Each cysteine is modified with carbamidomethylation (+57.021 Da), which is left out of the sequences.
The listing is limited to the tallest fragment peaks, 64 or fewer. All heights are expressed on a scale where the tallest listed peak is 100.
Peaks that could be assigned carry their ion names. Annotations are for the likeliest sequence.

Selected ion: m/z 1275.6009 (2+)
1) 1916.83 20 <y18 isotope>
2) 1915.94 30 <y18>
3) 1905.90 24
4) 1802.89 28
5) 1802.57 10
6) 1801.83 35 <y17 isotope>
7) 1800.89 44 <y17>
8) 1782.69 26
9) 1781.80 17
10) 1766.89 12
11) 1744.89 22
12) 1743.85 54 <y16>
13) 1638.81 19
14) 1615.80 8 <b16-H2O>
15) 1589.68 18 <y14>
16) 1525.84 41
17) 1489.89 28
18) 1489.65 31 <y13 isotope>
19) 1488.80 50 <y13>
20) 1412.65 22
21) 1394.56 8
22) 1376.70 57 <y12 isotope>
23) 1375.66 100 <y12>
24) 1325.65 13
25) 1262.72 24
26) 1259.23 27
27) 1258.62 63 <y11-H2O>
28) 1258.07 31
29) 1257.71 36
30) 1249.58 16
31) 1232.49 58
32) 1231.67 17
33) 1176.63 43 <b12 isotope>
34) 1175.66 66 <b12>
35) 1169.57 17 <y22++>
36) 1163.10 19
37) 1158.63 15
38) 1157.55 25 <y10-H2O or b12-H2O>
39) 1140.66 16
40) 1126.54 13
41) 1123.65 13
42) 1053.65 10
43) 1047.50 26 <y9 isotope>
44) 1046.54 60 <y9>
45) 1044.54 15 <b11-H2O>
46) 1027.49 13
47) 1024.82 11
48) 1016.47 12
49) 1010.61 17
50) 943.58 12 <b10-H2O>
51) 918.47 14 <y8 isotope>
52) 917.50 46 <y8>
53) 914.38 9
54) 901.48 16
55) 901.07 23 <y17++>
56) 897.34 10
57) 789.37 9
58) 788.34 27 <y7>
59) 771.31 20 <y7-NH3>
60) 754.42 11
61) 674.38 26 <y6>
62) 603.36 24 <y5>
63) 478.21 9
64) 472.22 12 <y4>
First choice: VLSSFTDGPGTLVTEEENAMEAPR
Reliability: 0.99
Share of listed intensity explained: 59%
Cleavages seen: 13 of 23
Precursor neutral mass: 2549.187 Da

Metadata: Origin (species): Acidithiobacillus caldus. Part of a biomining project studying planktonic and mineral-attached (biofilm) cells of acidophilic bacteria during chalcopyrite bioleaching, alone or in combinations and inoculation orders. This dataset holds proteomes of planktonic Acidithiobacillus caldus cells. Protein digestion was performed with trypsin. Acquisition instrument: LTQ Orbitrap Elite. Fragments were measured at unit resolution, so match them within 0.5 m/z.